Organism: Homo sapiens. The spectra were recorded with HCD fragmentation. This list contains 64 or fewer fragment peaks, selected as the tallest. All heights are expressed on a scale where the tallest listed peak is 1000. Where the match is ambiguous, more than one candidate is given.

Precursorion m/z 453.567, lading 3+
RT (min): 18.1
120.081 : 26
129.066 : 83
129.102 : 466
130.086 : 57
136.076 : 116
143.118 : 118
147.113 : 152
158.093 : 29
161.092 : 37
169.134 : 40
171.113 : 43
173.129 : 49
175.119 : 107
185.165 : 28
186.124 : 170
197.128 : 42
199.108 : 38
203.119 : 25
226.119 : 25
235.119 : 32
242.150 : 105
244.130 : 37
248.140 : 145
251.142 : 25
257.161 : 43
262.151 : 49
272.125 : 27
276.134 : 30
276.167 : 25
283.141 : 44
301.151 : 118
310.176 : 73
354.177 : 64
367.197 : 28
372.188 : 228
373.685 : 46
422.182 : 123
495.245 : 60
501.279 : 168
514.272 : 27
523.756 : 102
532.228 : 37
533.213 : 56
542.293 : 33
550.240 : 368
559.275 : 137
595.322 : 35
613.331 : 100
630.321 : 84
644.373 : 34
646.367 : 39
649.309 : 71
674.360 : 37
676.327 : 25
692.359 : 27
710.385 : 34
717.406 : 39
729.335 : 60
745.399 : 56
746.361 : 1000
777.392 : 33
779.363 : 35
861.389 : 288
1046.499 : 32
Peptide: AGLAGKDPVQC(+57.02)SR
How sure: very strong, 99%
Competing matches: n/a
Formula: C55H95N19O19S
Explained intensity: 64%
Source protein: Parkinson disease protein 7 (PARK7, Q99497)
Taxon: Homo sapiens
Order taken from the database: A1-G2
Peak identities:
175.119	y1
262.151	y2
422.182	y3
550.240	y4
649.309	y5
746.361	y6
373.685	y6^2
861.389	y7
495.245	y8^2
1046.499	y9
523.756	y9^2
559.275	y10^2
129.066	b2
242.150	b3
613.331	b7
710.385	b8
158.093	y1-NH3
532.228	y4-H2O
533.213	y4-NH3
729.335	y6-NH3
595.322	b7-H2O
143.118	internal GL-CO
169.134	internal PV-CO
171.113	internal GL
186.124	internal GK
197.128	internal PV
244.130	internal KD
257.161	internal AGK
301.151	internal GKD
372.188	internal AGKD